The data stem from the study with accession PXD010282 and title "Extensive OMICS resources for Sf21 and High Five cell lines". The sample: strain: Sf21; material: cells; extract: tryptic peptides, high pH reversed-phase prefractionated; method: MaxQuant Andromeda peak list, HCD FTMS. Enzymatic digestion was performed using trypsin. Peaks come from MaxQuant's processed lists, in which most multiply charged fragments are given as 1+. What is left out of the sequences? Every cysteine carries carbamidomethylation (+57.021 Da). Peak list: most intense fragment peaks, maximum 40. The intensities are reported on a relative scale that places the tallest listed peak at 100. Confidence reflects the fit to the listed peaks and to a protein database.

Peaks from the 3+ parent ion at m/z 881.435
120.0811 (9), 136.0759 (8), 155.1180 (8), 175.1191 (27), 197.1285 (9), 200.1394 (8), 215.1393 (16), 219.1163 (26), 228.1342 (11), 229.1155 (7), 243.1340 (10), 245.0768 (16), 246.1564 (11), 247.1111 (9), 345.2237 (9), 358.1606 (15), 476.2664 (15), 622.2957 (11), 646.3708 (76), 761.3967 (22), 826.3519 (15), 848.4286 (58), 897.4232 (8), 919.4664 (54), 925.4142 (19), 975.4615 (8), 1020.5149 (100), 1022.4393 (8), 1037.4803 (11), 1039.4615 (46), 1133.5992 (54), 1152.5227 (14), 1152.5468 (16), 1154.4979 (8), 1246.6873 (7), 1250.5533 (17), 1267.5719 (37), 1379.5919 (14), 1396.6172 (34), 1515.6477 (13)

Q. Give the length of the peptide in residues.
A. Residue count: 24.

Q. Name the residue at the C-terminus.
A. The residue is arginine (R).

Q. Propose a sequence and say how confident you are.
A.
1. IENHQGM(ox)VNLDEIITASDGIMVAR - very strong

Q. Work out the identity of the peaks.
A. 1020.5149 -> y(10) | 646.3708 -> y(6) | 848.4286 -> y(8) | 1133.5992 -> y(11) | 919.4664 -> y(9) | 1039.4615 -> b(9) | 1267.5719 -> b(11) | 1396.6172 -> b(12) | 175.1191 -> y(1) | 219.1163 -> int. M(ox)V-CO | 761.3967 -> y(7) | 925.4142 -> b(8) | 1250.5533 -> b(11)-NH3 | 245.0768 -> int. DE | 1152.5468 -> b(10) | 215.1393 -> a(2) | 358.1606 -> int. LDE | 826.3519 -> b(7) | 476.2664 -> y(4) | 1379.5919 -> b(12)-NH3 | 228.1342 -> int. NL | 246.1564 -> y(2) | 622.2957 -> b(5) | 243.1340 -> b(2) | 345.2237 -> y(3) | 247.1111 -> int. M(ox)V | 975.4615 -> b(9)-CH4SO | 1022.4393 -> b(9)-NH3 | 200.1394 -> int. NL-CO | 897.4232 -> a(8) | 1246.6873 -> y(12)

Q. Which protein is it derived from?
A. Pyruvate kinase (LOC118281561, A0A2H1V6Z8, Spodoptera frugiperda), residues 276 to 299.

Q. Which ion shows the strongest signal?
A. The peak at m/z 1020.5149 comes from y(10), that is, the last 10 residues (TASDGIMVAR), charge 1+.

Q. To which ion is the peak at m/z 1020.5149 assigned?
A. What appears at m/z 1020.5149 is y(10), namely the last 10 residues (TASDGIMVAR), charge 1+.